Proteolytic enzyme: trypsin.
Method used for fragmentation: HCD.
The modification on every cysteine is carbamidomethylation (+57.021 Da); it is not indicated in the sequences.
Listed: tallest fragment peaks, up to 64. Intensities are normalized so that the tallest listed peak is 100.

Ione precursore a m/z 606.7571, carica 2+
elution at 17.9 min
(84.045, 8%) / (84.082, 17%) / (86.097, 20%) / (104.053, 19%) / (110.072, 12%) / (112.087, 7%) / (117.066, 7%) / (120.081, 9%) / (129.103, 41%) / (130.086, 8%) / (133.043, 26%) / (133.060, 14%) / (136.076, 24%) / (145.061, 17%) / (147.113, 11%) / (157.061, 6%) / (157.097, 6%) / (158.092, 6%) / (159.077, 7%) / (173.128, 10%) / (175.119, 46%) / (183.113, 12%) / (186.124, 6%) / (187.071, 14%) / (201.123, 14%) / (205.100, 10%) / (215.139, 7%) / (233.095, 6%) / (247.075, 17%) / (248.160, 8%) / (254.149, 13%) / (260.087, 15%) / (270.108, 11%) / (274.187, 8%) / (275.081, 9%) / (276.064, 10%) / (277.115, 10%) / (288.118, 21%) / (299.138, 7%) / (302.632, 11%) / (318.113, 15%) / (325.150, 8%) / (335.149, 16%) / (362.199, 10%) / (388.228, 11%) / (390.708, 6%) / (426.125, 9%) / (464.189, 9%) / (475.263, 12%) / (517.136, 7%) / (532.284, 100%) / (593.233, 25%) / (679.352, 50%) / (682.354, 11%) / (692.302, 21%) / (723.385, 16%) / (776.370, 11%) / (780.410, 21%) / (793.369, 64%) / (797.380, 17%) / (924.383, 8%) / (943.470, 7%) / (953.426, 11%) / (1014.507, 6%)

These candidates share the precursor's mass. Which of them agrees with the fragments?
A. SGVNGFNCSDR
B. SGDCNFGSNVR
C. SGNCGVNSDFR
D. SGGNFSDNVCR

The answer is B.

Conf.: 0.99
Peak assignments: y1 at 175.12; y2 at 274.19; y3 at 388.23; y4 at 475.26; y5 at 532.28; y6 at 679.35; y8 at 953.43; b2 at 145.06; b3 at 260.09; y1-NH3 at 158.09; y7-NH3 at 776.37; b5-NH3 at 517.14; a2 at 117.07; immonium R-NH3 at 112.09; immonium F at 120.08; immonium C(cam) at 133.04
Likely co-fragmented peptide: ADTMTVEECR, 2+, precursor 606.25. Ions: b2 at 187.07; b3 at 288.12; y2 at 335.15; y3 at 464.19; y4 at 593.23; y5 at 692.30